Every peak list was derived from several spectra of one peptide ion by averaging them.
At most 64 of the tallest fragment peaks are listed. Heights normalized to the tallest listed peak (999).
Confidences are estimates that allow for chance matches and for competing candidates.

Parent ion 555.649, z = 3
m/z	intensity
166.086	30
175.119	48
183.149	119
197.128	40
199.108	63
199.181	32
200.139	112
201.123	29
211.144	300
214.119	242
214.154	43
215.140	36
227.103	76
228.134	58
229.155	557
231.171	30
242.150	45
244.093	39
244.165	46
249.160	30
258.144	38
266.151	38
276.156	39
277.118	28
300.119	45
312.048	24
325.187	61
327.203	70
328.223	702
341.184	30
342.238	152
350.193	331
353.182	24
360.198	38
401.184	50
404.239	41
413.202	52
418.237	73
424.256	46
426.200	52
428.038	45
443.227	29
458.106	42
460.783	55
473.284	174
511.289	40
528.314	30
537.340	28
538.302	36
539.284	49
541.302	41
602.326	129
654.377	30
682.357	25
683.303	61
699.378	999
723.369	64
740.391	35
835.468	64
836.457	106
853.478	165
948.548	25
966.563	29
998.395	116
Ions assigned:
y6	699.378
y6(2+)	350.193
y4	473.284
b8	853.478
y5	602.326
b8-NH3	836.457
b8-H2O(2+)	418.237
b7-NH3	723.369
b8-H2O	835.468
int. PSDL	413.202
y1	175.119
b4-NH3	424.256
b2	242.150
int. PSD	300.119
a2	214.154
y3	360.198
b7	740.391
y6-H2O(2+)	341.184
b9	966.563
y6-NH3	682.357
b9-H2O	948.548
Potential peptides:
1. QIAKPSDLIPELQGR [98%]
Modifications: none
Chemical formula: C73H125N21O23
Monoisotopic mass: 1663.9257 Da
Intensity explained: 41%
Source protein: ATP-dependent protease ATPase subunit HslU (hslU, P0A6H5)
Position in protein: 311-325
Species: Escherichia coli
Residues whose order the peaks leave open: Q1-I2, A3-D7, Q13-G14

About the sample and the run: Source organism: Escherichia coli. The method of fragmentation was HCD.